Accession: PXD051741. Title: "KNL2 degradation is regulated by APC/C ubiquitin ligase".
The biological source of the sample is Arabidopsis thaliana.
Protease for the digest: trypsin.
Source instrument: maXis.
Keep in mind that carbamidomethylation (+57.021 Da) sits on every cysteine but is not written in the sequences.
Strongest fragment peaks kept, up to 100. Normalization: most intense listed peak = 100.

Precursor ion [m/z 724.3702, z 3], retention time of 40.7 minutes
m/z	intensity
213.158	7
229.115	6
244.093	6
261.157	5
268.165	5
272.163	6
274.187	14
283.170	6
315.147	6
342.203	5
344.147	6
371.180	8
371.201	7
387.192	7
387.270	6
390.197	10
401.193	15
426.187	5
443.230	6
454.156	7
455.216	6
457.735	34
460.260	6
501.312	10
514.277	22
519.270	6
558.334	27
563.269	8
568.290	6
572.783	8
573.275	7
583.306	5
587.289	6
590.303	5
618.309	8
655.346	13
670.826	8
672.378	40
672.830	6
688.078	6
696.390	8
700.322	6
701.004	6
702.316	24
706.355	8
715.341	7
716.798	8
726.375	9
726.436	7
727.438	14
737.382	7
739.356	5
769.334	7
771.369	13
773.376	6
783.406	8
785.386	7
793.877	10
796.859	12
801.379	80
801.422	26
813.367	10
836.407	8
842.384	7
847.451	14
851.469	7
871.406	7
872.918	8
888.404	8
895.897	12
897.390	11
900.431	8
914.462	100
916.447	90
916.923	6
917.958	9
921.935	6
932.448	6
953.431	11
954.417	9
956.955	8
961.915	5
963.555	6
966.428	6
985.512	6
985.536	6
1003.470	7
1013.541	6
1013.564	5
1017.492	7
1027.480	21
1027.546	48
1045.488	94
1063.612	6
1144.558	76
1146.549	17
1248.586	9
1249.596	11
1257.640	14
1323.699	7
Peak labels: 274.187 is y2 | 387.270 is y3 | 501.312 is y4 | 558.334 is y5 | 672.378 is y6 | 801.422 is y7 | 916.447 is y8 | 1045.488 is y9 | 1144.558 is y10 | 572.783 is y10++ | 1257.640 is y11 | 573.275 is b5 | 702.316 is b6 | 801.379 is b7 | 401.193 is b7++ | 914.462 is b8 | 457.735 is b8++ | 1027.546 is b9 | 514.277 is b9++ | 655.346 is y6-NH3 | 783.406 is y7-H2O | 1027.480 is y9-H2O | 737.382 is b7-CH4SO | 963.555 is b9-CH4SO | 213.158 is int(VL) | 244.093 is int(EN) | 342.203 is int(EVL) | 344.147 is int(VED) | 455.216 is int(PEEV)
Proposed peptide: M[Oxidation]AKPEEVLIVEDENGNIVR
Confidence: 99%
Precursor error: -2.4 ppm
Intensity explained: 60%
Bonds covered: 13 of 18
Observed mass: 2170.089 Da
Residues the ladder does not order: M1-E5, V18-R19